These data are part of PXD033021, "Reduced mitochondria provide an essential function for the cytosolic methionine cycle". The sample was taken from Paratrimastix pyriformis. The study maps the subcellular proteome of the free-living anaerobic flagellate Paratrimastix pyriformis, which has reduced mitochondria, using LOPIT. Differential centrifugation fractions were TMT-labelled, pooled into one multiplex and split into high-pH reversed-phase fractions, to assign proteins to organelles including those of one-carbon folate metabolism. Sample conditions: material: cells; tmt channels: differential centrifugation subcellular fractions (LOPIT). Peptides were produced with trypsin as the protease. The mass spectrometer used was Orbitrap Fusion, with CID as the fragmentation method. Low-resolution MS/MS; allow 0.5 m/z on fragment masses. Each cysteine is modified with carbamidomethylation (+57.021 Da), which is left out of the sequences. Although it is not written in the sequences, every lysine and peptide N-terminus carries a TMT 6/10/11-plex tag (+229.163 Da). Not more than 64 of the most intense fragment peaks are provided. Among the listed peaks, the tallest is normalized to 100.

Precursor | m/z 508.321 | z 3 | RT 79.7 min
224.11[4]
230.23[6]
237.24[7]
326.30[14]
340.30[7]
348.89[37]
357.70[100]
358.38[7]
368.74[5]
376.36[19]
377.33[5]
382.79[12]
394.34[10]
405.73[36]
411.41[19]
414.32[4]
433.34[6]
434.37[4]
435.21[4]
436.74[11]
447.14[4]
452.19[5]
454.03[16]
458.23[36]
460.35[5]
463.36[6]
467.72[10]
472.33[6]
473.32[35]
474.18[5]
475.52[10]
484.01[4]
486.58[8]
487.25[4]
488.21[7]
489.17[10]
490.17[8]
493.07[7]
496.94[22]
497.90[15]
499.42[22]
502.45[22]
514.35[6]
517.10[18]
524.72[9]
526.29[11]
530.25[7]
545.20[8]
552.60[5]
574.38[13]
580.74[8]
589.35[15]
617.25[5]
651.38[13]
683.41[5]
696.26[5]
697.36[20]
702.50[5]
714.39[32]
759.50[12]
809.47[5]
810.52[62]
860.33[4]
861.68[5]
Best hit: NLGHIGINVK (firm, 99%)
Modified residues: only the fixed ones; Molecular formula: C63[13C]8H121N17[15N]2O17; Theoretical neutral mass: 1521.9397 Da; Intensity explained: 23%; Cleavages seen: 7 of 9; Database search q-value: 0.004; Protein match: Syntaxin 5 (PAPYR_2339, A0ABQ8USI1); Residues: 51-60; Species: Paratrimastix pyriformis; Measured neutral mass: 1521.941 Da
Identified fragments:
326.30  b(4)(2+)
376.36  y(1)
377.33  y(1) 13C
382.79  b(5)(2+)
411.41  b(6)(2+)
436.74  y(6)(2+)
467.72  b(7)(2+)
475.52  y(2)
502.45  parent-18(3+)
514.35  b(3)
524.72  b(8)(2+)
574.38  b(9)(2+)
589.35  y(3)
651.38  b(4)
702.50  y(4)
759.50  y(5)